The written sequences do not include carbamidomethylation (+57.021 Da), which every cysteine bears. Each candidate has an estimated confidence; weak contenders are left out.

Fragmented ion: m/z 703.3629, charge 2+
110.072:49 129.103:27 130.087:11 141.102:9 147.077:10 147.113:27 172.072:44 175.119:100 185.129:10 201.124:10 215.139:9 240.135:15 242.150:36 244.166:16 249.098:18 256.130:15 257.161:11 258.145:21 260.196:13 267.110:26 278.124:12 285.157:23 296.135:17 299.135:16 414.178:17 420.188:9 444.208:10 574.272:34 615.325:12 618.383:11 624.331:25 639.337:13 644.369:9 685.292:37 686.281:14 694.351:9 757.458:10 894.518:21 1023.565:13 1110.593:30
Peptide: SAHSEHLEQVIR 99%
PTMs: none
Molecular formula: C59H96N20O20
Monoisotopic mass: 1404.7110 Da
Matched intensity: 37%
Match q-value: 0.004
Taxon: Caenorhabditis elegans
Precursor neutral mass: 1404.711 Da
Annotated peaks:
110.072 49 imm. H
129.103 27 n/a
130.087 11 n/a
141.102 9 n/a
147.077 10 n/a
147.113 27 n/a
172.072 44 n/a
175.119 100 y1+
185.129 10 n/a
201.124 10 n/a
215.139 9 n/a
240.135 15 n/a
242.150 36 n/a
244.166 16 n/a
249.098 18 n/a
256.130 15 n/a
257.161 11 n/a
258.145 21 n/a
260.196 13 n/a
267.110 26 n/a
278.124 12 b3-H2O+
285.157 23 n/a
296.135 17 b3+
299.135 16 n/a
414.178 17 n/a
420.188 9 n/a
444.208 10 n/a
574.272 34 n/a
615.325 12 y10-H2O++
618.383 11 n/a
624.331 25 y10++
639.337 13 n/a
644.369 9 y5+
685.292 37 n/a
686.281 14 n/a
694.351 9 parent-H2O++
757.458 10 y6+
894.518 21 y7+
1023.565 13 y8+
1110.593 30 y9+

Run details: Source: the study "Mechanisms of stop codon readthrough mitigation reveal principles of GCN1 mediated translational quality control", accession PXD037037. Species in the dataset: Caenorhabditis elegans and Homo sapiens. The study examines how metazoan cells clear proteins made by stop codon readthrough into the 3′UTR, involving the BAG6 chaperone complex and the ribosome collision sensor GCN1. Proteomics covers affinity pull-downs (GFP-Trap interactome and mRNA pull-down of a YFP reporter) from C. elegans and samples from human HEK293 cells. The proteins had been digested by trypsin. Mass spectrometer Q Exactive HF, fragmentation HCD.